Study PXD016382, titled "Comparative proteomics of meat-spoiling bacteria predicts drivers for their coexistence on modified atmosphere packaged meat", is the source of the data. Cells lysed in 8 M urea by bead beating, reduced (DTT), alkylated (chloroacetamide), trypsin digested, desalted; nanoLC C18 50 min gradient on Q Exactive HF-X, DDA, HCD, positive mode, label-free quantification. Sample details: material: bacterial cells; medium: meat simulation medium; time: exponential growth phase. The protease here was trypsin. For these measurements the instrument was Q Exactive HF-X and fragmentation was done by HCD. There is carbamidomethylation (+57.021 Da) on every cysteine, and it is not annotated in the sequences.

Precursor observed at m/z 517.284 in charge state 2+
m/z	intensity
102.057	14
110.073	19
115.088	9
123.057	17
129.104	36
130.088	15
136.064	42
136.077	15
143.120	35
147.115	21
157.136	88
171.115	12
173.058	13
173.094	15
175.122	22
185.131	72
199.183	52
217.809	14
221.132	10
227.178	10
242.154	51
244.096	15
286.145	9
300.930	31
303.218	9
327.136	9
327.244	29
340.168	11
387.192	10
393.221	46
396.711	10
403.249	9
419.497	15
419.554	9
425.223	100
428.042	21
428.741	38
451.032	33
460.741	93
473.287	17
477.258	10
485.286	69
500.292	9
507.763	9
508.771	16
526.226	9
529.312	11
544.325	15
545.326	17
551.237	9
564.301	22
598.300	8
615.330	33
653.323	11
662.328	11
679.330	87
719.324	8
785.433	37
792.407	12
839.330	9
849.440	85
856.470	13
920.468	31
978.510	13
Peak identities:
y1-H2O	129.10
y1-NH3	130.09
int GI-CO	143.12
y1	147.12
a2	157.14
int GI	171.12
b2	185.13
b3	242.15
int GID	286.15
y2	303.22
y5++	340.17
y7-CH4SO++	393.22
y6++	396.71
y7++	425.22
y8-CH4SO++	428.74
y8++	460.74
p-CH4SO++	485.29
p-NH3++	508.77
y4	564.30
y5-CH4SO	615.33
y5	679.33
y7-CH4SO	785.43
y6	792.41
y7	849.44
y8	920.47
Peptide call: LAGIDM(ox)NRK
Assignment confidence: very high
Other candidates: n/a
Mods: oxidation on M6; Molecular formula: C42H76N14O14S; Calculated mass: 1032.5386 Da; Bond coverage: 7 of 8; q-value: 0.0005; Protein match: Large ribosomal subunit protein bL20 (rplT, A0A1D2LY64); Location: 85-93; Observed mass: 1032.553 Da; Order not fixed by the main ion series: M6-N7